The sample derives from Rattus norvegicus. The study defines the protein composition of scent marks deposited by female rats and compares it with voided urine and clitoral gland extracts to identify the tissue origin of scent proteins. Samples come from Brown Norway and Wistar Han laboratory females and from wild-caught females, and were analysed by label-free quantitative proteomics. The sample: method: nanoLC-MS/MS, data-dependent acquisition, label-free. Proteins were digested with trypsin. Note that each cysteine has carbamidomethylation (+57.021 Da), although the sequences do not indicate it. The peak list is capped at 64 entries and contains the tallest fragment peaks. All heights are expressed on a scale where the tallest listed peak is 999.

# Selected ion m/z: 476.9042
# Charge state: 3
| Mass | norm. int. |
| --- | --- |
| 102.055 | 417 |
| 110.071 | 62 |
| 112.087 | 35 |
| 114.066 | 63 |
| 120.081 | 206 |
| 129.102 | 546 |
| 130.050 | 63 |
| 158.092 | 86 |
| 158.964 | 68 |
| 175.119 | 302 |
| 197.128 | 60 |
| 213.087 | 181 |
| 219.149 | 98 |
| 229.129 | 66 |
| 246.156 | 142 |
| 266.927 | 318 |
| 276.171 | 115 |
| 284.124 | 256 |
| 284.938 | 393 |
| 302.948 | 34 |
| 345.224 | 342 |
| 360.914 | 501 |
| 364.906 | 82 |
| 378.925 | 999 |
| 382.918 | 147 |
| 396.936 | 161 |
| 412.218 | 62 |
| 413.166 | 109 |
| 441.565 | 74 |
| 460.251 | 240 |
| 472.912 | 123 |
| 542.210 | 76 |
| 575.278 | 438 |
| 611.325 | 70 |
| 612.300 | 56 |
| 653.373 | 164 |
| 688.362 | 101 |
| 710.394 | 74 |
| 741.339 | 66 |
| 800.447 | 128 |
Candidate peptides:
- KAPDAEELDDVAR (99%)
Mods: none; Molecular formula: C59H97N17O24; Mass error: +1.1 ppm; Backbone bonds with an ion: 8 of 12; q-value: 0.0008; Source protein: Similar to carboxypeptidase A4 (Predicted) (Cpa4, A6IEG9); Residues: 324-336; Organism: Rattus norvegicus; Order not fixed by the main ion series: K1-D4, A5-E6
Fragment annotation: 175.119 is y1 | 246.156 is y2 | 345.224 is y3 | 460.251 is y4 | 575.278 is y5 | 688.362 is y6 | 412.218 is b4 | 612.300 is b6 | 741.339 is b7 | 158.092 is y1-17 | 229.129 is y2-17 | 284.124 is int APD | 413.166 is int PDAE | 542.210 is int PDAEE | 102.055 is imm(E) | 112.087 is imm(R-17)